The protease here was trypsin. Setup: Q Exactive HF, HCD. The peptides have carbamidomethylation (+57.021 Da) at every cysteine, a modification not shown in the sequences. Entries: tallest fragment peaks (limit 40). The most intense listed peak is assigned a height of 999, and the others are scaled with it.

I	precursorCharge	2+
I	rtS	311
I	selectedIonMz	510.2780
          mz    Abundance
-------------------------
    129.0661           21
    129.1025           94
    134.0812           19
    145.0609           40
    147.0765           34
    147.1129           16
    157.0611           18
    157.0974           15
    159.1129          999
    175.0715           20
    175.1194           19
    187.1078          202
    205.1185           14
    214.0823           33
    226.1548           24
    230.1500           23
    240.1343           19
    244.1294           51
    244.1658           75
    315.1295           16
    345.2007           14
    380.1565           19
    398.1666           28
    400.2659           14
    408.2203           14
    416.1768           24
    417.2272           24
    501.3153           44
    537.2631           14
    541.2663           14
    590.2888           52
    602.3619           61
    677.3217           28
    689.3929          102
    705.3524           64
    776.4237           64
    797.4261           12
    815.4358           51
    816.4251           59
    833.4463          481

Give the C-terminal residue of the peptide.
Lysine (K).

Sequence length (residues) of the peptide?
Peptide length = 10 residues.

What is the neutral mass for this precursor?
Take the m/z, subtract 1.00728, multiply what remains by 2, and you get 1018.541 Da.

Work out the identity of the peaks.
- y1 +K, 147.1129
- y2 +P, 244.1658
- y3 +R, 400.2659
- y4 +T, 501.3153
- y5 +T, 602.3619
- y6 +S, 689.3929
- y6++, 345.2007
- y7 +S, 776.4237
- y8 +G, 833.4463
- y8++, 417.2272
- b2 +SV, 187.1078
- b3 +G, 244.1294
- y1-H2O, 129.1025
- y2-H2O, 226.1548
- y8-H2O, 815.4358
- y8-NH3, 816.4251
- y8-H2O++, 408.2203
- a2, 159.1129
- GS internal, 145.0609
- SS-CO internal, 147.0765
- SS-H2O internal, 157.0611
- VG internal, 157.0974
- SS internal, 175.0715

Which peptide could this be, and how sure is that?
* SVGSSTTRPK (firm, 99%)

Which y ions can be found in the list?
y1, y2, y3, y4, y5, y6, y7 and y8.